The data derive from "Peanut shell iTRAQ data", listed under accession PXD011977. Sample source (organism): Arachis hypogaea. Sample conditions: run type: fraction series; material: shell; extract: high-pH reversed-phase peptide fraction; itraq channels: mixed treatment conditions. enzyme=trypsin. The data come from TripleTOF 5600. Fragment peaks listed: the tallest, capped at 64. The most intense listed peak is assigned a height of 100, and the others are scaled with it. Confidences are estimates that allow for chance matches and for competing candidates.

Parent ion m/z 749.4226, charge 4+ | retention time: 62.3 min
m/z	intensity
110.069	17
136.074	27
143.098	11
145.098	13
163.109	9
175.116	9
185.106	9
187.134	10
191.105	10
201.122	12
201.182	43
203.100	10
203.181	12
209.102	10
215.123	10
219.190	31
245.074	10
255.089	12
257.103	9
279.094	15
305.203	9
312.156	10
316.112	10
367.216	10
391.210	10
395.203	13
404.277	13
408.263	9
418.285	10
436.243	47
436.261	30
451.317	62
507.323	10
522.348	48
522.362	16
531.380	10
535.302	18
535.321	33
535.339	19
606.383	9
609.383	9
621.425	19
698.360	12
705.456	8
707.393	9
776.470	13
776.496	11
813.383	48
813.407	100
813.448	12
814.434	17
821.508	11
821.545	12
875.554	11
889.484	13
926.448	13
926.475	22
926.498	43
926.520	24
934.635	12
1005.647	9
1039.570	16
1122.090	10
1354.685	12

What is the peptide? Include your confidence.
[iTRAQ8plex]-MVYDLLADELQSGLHAISIVAK[iTRAQ8plex]
Conf.: 0.99
Runners-up: none

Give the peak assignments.
Imm-H: 110.07
Imm-Y: 136.07
int. IS: 201.12
int. HA: 209.10
int. ADE: 316.11
int. SGLH: 395.20
a1: 408.26
b1: 436.26
y1: 451.32
a2: 507.32
y2: 522.35
b2: 535.32
y3: 621.43
b4: 813.41
y5: 821.55
b5: 926.50
y6: 934.64
y7: 1005.65
b6: 1039.57
b18-18^2+: 1122.09
b9: 1354.69

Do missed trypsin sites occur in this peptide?
There are none.

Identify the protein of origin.
BolA-like protein (Ahy_A05g023597, A0A445D3W4), residues 74 to 95; it is shared, with other genes numbering 1.

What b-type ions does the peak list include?
b1, b2, b4, b5, b6 and b9.